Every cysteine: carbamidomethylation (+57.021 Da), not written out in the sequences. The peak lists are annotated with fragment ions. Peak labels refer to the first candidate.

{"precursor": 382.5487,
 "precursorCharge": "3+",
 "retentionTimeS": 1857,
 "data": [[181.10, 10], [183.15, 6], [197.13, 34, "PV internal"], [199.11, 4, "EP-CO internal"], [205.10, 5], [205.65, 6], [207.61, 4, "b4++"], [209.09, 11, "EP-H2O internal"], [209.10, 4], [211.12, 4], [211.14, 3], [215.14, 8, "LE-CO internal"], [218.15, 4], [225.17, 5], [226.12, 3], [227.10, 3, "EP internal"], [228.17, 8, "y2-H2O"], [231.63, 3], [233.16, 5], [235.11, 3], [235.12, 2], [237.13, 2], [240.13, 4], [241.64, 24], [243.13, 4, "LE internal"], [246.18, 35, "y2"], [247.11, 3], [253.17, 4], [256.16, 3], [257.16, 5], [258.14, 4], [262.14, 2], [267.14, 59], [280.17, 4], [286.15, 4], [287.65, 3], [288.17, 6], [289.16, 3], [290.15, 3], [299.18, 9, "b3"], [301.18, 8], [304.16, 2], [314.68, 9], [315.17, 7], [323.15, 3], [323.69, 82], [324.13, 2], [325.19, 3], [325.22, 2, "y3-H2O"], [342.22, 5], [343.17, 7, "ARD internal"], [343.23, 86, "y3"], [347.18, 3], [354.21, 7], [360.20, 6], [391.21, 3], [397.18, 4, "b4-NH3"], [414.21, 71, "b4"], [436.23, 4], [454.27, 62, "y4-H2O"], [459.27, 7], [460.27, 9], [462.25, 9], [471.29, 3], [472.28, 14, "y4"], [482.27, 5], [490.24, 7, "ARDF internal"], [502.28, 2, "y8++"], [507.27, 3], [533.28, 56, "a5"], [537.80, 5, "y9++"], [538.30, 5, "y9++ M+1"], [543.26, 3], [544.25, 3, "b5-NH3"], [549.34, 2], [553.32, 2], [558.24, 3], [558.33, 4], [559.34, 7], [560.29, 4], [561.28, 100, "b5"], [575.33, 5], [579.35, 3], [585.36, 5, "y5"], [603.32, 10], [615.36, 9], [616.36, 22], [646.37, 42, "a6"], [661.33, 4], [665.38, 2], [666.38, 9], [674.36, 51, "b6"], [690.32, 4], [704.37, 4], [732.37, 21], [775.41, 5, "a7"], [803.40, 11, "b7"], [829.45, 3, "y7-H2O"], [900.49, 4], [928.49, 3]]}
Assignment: AARDFLEPVK
Reliability: 0.99
PTMs: none | Elemental formula: C52H84N14O15 | Theoretical neutral mass: 1144.6241 Da | Error: +0.2 ppm | Bond coverage: 8 of 9 | Protein match: Peroxidase (CTHT_0054130, G0SBM7) | Residues: 151-160 | Species: Chaetomium thermophilum | Stretches of unproven order: V9-K10

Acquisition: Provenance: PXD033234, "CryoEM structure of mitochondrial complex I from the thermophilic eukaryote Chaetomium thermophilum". organism=Thermochaetoides thermophila. Recorded for this sample: material: purified mitochondrial complex I. Digestion of the proteins employed trypsin. Fragmentation was carried out by HCD, with Orbitrap Fusion Lumos as the instrument.